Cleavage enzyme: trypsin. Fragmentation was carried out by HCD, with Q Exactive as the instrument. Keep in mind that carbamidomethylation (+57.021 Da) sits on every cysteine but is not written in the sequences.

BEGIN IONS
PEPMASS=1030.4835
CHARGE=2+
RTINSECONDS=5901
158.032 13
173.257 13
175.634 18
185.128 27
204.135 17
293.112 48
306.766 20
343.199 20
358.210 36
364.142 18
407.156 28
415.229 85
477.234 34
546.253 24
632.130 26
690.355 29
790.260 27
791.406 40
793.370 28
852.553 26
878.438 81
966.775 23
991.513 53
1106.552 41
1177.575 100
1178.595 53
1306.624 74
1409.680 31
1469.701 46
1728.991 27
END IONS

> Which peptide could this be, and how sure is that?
{"LAYENYEADLSTFQGPGGK": "high"}

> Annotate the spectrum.
185.128 (b2), 204.135 (y2), 293.112 (YE internal), 358.210 (y4), 407.156 (YEN internal), 415.229 (y5), 477.234 (b4), 690.355 (y7), 791.406 (y8), 878.438 (y9), 991.513 (y10), 1106.552 (y11), 1177.575 (y12), 1306.624 (y13), 1469.701 (y14)

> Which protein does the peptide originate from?
Isoform 2 of C-terminal-binding protein 2 (Ctbp2, P56546-2), residues 262 to 280.